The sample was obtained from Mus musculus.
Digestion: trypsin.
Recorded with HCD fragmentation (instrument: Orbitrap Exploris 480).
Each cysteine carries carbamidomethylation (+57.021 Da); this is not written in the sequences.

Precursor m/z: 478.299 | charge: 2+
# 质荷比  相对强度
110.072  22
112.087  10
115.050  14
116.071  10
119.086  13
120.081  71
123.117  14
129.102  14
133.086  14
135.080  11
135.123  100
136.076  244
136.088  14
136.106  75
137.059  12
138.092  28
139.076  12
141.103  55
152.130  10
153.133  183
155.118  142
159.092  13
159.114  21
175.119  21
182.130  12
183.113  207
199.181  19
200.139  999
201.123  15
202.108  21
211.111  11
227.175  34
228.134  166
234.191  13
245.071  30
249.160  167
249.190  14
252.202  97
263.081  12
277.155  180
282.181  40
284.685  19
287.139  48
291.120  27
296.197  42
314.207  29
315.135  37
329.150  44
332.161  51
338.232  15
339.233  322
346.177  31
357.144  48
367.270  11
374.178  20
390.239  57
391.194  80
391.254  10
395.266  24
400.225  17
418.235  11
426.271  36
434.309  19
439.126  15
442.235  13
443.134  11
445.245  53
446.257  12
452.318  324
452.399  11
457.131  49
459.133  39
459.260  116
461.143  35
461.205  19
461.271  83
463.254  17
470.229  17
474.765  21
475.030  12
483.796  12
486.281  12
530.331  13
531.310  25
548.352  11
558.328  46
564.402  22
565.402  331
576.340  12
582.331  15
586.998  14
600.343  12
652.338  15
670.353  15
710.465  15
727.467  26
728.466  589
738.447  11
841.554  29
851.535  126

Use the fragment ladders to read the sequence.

The precursor is at m/z 478.299, its charge is 2+, and its neutral mass is 954.583 Da.

For the y series, read from the C-terminus and start from water plus a proton (19.018):
y1 153.133: +134.115 = K(+6.02)
y2 252.202: +99.069 = V
y3 339.233: +87.031 = S
y4 452.318: +113.085 = L/I
y5 565.402: +113.084 = L/I
y6 728.466: +163.064 = Y
y7 841.554: +113.088 = L/I
Step from the final y ion to the whole peptide (MH+): 114.04 = N

b series from the N-terminal end, starting value H+ (1.007):
b2 228.134: +227.127 = a gap (could be A + R, or L/I + N, or Q + V, in either order)
b3 391.194: +163.060 = Y

Matched peptide: NLYIISVK(+6). Calculated mass: 954.585 Da. The ladders do not distinguish L from I.

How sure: 99%
Peak assignments:
m/z 153.13: y1
m/z 252.20: y2
m/z 339.23: y3
m/z 452.32: y4
m/z 565.40: y5
m/z 728.47: y6
m/z 841.55: y7
m/z 228.13: b2
m/z 391.19: b3
m/z 135.12: y1-18
m/z 136.11: y1-17
m/z 234.19: y2-18
m/z 434.31: y4-18
m/z 211.11: b2-17
m/z 600.34: b5-17
m/z 200.14: a2
m/z 183.11: int(IS-18)
m/z 199.18: int(II-28)
m/z 201.12: int(IS)
m/z 227.18: int(II)
m/z 249.16: int(LY-28)
m/z 277.16: int(LY)
m/z 296.20: int(IIS-18)
m/z 314.21: int(IIS)
m/z 390.24: int(LYI)
m/z 136.08: imm. Y